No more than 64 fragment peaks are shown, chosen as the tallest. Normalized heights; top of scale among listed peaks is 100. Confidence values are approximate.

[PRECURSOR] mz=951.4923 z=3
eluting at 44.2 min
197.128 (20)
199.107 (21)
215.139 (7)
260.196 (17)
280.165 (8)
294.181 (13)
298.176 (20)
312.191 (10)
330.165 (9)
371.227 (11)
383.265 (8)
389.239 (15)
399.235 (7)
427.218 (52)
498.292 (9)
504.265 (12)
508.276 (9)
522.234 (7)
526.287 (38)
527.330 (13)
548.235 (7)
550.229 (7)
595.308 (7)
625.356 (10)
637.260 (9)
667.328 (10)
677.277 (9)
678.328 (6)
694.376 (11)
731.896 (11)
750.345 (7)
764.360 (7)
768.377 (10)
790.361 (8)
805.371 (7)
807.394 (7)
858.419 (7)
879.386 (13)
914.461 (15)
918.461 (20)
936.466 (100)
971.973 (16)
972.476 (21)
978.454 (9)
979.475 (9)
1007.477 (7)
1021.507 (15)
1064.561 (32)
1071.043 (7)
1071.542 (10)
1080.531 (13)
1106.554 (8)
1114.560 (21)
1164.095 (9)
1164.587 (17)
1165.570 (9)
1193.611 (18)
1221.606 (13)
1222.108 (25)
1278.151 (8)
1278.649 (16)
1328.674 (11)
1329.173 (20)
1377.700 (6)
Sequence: VPTLDVSVVDLTC(triox)RLEKPATYDEIK
Conf.: 0.90
Molecular formula: C124H206N30O44S; Calculated monoisotopic mass: 2851.4525 Da; Share of listed intensity explained: 85%; Backbone bonds with an ion: 19 of 24; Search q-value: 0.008; Measured neutral mass: 2851.455 Da
Annotation: 936.466 is y8; 427.218 is int. PTLD; 526.287 is b5; 1064.561 is y9; 1222.108 is y21^2 M+1; 972.476 is y16^2 M+1; 199.107 is int. PT; 1114.560 is y19^2; 1329.173 is y23^2 M+1; 197.128 is b2; 298.176 is b3; 918.461 is y8-H2O; 1193.611 is y10; 260.196 is y2; 1164.587 is y20^2 M+1; 1278.649 is y22^2 M+1; 971.973 is y16^2; 389.239 is y3; 914.461 is y15^2; 1021.507 is y17^2; 294.181 is int. PTL-H2O; 1221.606 is y21^2; 527.330 is int. RLEK; 504.265 is y4; 1328.674 is y23^2; 371.227 is y3-H2O; 731.896 is y12^2; 694.376 is b7-H2O; 768.377 is y6; 625.356 is b6; 667.328 is y5; 1071.542 is y18^2 M+1; 312.191 is int. PTL; 508.276 is b5-H2O; 677.277 is int. PATYDE; 1164.095 is y20^2; 498.292 is a5; 330.165 is int. TLD; 280.165 is b3-H2O; 1278.151 is y22^2; 548.235 is int. PATYD; 399.235 is int. RLE; 550.229 is int. C(triox)RLE; 1071.043 is y18^2; 522.234 is int. LTC(triox)R; 807.394 is y13^2; 215.139 is int. TL

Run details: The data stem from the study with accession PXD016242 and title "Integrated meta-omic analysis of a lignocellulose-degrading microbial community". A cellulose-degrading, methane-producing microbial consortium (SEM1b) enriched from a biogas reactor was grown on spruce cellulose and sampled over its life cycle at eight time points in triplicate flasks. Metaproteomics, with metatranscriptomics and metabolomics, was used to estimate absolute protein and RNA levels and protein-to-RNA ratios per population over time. Sample details: organism: SEM1b microbial consortium (Ruminiclostridium thermocellum, Coprothermobacter proteolyticus, Methanothermobacter thermautotrophicus and others); material: cells from culture; medium: spruce cellulose medium; time: 13 h. The peptides come from proteins digested with trypsin. The mass spectrometer used was Q Exactive, with HCD as the fragmentation method.